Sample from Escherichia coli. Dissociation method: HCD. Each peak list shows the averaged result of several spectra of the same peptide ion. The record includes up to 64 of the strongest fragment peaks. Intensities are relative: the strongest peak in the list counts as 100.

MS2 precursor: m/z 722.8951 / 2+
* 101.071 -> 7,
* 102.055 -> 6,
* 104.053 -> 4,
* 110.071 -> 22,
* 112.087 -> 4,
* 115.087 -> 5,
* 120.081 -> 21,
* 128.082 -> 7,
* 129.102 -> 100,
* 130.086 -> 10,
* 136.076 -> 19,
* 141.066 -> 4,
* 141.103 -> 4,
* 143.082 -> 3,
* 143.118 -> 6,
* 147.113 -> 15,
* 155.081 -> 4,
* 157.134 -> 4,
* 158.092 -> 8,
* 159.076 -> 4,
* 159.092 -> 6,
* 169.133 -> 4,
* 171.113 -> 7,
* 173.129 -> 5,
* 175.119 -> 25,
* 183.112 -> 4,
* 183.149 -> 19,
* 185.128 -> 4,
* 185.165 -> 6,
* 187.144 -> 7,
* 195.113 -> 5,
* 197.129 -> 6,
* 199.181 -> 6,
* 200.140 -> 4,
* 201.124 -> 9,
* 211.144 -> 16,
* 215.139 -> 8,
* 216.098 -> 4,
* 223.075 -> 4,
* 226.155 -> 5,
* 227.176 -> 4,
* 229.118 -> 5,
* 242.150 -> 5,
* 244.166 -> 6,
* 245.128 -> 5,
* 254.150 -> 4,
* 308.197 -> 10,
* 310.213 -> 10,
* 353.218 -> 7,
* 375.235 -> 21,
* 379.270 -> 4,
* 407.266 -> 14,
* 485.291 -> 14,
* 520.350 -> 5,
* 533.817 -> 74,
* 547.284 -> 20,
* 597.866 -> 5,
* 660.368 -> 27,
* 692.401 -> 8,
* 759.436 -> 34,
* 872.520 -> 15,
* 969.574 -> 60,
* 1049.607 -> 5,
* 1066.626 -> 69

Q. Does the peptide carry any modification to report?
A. Yes. The peptide carries the following: trioxidation on C1.

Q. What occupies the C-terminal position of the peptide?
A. R = arginine.

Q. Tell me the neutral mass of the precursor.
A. Result 1443.776 Da; calc: (m/z − 1.00728) × 2.

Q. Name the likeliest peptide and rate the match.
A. {"C(+47.98)VKPPIVIGDISR": "99%"}

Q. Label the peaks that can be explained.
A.
112.087: immonium R-NH3
143.118: int(IG-CO)
158.092: y1-NH3
171.113: int(IG)
173.129: int(IS-CO)
175.119: y1
183.112: int(IS-H2O)
183.149: int(PI-CO)
195.113: int(PP)
201.124: int(IS)
211.144: int(PI)
223.075: a2
226.155: int(KP)
229.118: int(DI)
308.197: int(PPI)
310.213: int(PIV)
375.235: y3
407.266: int(PPIV)
485.291: y9^2
520.350: int(PPIVI)
533.817: y10^2
547.284: y5
597.866: y11^2
660.368: y6
759.436: y7
872.520: y8
969.574: y9
1049.607: y10-NH3
1066.626: y10

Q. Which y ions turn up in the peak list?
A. y1, y3, y5, y6, y7, y8, y9, y10 and y11.

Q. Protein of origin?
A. 5-methyltetrahydropteroyltriglutamate--homocysteine methyltransferase (metE, P25665), residues 516 to 528.